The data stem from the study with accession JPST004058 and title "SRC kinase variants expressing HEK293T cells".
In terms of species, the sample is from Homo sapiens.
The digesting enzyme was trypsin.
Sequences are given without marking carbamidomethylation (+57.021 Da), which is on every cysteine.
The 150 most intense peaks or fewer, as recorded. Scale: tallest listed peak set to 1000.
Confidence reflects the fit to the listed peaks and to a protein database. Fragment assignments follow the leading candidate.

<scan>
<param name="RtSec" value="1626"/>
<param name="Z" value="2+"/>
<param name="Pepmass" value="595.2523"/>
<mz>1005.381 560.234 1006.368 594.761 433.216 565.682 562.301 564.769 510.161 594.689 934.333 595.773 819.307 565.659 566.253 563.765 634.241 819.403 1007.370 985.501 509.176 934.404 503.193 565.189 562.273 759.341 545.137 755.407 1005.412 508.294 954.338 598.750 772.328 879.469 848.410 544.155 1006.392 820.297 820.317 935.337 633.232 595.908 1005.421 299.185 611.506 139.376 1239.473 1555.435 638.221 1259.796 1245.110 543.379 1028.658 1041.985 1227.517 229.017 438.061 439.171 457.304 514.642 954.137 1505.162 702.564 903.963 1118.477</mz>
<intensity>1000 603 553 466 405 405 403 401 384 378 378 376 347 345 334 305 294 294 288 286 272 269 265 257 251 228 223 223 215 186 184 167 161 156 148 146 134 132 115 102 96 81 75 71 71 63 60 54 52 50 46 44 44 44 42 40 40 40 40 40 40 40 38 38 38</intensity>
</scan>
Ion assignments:
| m/z | ion |
|---|---|
| 633.232 | y(4) |
| 819.307 | y(5) |
| 934.333 | y(6) |
| 1005.381 | y(7) |
| 503.193 | y(7)++ |
| 1118.477 | y(8) |
| 820.317 | y(5) M+1 |
| 935.337 | y(6) M+1 |
Sequence: AIADWY(ph)NEK, 99%
Elemental formula: C51H73N12O19P
Mass error: +4.0 ppm
Matched intensity: 18%
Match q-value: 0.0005
From protein: RNA-binding protein RO60 (RO60, P10155)
Protein positions: 151-159
Species: Homo sapiens
Measured neutral mass: 1188.490 Da
Order not fixed by the main ion series: Y6-K9